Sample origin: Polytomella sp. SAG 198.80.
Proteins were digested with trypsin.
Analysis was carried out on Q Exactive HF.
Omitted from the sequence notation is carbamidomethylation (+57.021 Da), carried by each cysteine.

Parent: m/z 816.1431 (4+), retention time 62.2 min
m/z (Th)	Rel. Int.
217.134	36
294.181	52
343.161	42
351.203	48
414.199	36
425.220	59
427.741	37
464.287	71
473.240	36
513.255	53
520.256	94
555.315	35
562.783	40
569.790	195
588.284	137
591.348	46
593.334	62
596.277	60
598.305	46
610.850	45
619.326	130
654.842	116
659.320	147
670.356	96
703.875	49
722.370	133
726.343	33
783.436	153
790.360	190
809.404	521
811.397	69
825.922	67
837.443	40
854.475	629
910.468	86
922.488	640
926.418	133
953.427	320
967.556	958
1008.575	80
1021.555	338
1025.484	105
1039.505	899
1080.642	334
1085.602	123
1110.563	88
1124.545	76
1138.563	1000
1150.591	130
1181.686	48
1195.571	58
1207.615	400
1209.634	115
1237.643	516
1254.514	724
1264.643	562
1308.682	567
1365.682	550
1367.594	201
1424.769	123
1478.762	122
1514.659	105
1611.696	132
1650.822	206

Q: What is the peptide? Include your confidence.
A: IAEERPDVEVVAINDPFIDGEYMAYMFK, confident, 99%

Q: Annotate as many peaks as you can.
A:
- y2 +FK, 294.181
- y3 +M, 425.220
- y4 +Y, 588.284
- y5 +A, 659.320
- y6 +M, 790.360
- y7 +Y, 953.427
- y10 +DGE, 1254.514
- y11 +I, 1367.594
- y12 +F, 1514.659
- y13 +P, 1611.696
- b7, 811.397
- b8 +V, 910.468
- b9 +E, 1039.505
- b9++, 520.256
- b10 +V, 1138.563
- b10++, 569.790
- b11 +V, 1237.643
- b11++, 619.326
- b12 +A, 1308.682
- b12++, 654.842
- b15 +IND, 1650.822
- b15++, 825.922
- int. IND, 343.161
- int. AIND, 414.199
- int. DPFI, 473.240
Probably mixed in: KANLQDIAILTGGEVISEELGFK (3+, m/z 815.78): y3 351.203, y4 464.287, b6 670.356, y6 722.370, b7 783.436, y7 809.404, b8 854.475, y8 922.488, b9 967.556, y9 1021.555, b10 1080.642, y10 1150.591, b11 1181.686, y11 1207.615, y12 1264.643, y13 1365.682, b14 1424.769, y14 1478.762